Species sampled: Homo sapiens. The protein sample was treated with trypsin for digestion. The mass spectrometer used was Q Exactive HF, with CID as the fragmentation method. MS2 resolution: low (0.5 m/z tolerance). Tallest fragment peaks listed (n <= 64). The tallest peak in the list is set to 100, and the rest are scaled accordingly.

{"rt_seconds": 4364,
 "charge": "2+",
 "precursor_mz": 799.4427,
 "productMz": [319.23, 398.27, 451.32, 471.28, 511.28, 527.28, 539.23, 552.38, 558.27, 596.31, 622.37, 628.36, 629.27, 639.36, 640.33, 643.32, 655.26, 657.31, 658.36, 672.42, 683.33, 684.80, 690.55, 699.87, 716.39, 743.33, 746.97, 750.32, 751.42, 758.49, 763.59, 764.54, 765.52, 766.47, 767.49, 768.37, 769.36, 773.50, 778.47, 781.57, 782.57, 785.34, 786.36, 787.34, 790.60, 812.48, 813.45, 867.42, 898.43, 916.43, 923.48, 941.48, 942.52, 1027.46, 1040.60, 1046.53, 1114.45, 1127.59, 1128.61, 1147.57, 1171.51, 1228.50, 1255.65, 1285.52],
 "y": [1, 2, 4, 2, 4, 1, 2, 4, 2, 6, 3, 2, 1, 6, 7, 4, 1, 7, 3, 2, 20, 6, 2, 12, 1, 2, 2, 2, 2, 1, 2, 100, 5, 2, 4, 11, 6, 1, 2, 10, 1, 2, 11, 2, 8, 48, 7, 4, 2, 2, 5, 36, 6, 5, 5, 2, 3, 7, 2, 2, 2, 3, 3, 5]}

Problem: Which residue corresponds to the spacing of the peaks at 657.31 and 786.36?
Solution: Measured gap 129.05 versus residue mass 129.04: a match to glutamate (E).

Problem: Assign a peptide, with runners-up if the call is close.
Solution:
#1 TQIQSVEPYTK[+304.2071]: high, 99%

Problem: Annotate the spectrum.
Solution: [(451.32, "y1"), (552.38, "y2"), (812.48, "y4"), (941.48, "y5"), (1040.60, "y6"), (1127.59, "y7"), (1255.65, "y8"), (628.36, "y8(2+)"), (558.27, "b5"), (657.31, "b6"), (786.36, "b7"), (1046.53, "b9"), (1147.57, "b10"), (923.48, "y5-18"), (639.36, "b6-18"), (640.33, "b6-17"), (768.37, "b7-18"), (790.60, "precursor-18(2+)"), (658.36, "b6+i"), (787.34, "b7+i"), (813.45, "y4+i"), (942.52, "y5+i"), (1128.61, "y7+i")]

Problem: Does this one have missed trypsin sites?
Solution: The peptide contains none.